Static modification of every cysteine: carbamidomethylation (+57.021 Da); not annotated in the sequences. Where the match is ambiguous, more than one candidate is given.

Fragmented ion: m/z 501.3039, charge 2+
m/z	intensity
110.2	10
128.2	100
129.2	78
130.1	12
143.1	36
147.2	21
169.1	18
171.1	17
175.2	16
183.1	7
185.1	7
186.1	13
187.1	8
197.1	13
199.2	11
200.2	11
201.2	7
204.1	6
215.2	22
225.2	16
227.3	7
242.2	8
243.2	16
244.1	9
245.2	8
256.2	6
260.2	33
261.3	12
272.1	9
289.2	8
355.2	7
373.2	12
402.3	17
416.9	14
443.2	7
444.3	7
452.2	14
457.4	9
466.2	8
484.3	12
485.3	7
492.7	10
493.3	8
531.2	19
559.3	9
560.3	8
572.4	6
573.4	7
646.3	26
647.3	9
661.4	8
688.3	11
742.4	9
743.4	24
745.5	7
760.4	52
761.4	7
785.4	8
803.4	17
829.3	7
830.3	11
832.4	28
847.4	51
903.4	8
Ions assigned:
mz,ion
147.2,y1
225.2,b2-NH3
242.2,b2
243.2,y2-NH3
260.2,y2
443.2,b4
559.3,y5
646.3,y6
647.3,y6 isotope
742.4,b7
743.4,y7-NH3
760.4,y7
761.4,y7 isotope
Sequence: KINSLDALK [0.99]
Share of listed intensity explained: 24%; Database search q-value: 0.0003; Observed mass: 1000.593 Da; Stretches of unproven order: K1-I2, L5-A7

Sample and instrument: Sample species: Salmonella phage SPN3US. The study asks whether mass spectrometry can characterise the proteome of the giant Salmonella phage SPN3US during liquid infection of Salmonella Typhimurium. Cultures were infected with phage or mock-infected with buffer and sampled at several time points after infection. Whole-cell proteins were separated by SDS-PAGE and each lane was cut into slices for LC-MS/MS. Peptides were produced with trypsin as the protease. These spectra were measured on Orbitrap Fusion Lumos. Fragments were measured at unit resolution, so match them within 0.5 m/z.